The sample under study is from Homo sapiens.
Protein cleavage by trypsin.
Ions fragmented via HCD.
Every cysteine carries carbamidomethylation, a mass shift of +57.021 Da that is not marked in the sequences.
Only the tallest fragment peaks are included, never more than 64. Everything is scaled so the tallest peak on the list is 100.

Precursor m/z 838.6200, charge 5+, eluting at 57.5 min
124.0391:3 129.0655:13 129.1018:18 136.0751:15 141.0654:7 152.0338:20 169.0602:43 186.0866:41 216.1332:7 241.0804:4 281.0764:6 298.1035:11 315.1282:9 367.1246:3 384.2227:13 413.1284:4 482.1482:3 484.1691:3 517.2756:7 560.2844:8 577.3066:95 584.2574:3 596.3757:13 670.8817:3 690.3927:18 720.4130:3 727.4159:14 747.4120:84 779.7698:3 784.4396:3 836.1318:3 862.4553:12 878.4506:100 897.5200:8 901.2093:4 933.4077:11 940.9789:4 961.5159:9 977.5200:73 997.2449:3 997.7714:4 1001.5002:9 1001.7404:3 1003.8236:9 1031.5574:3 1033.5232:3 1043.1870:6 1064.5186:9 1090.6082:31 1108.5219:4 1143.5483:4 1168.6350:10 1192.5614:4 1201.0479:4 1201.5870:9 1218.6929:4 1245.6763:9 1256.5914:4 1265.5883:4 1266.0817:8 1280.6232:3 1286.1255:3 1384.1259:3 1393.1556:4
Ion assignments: 577.3066 y(5)+, 690.3927 y(6)+, 747.4120 y(7)+, 878.4506 y(8)+, 977.5200 y(9)+, 1090.6082 y(10)+, 1218.6929 y(11)+, 186.0866 b(2)+, 315.1282 b(3)+, 560.2844 y(5)-NH3+, 169.0602 b(2)-NH3+, 298.1035 b(3)-NH3+, 413.1284 b(4)-NH3+, 484.1691 b(5)-NH3+, 129.0655 int. GA, 216.1332 int. SK, 384.2227 int. PASK, 596.3757 int. PASKLV, 136.0751 Imm-Y
Proposed sequence: GQEDASPDRFSNTDYAVGYMLRLGAPASKLVMGIPTFGR as its M+1 isotope, uncertain, 60%; alternatively something unlisted, uncertain, 40%
Precursor neutral mass: 4188.064 Da (M+1 peak)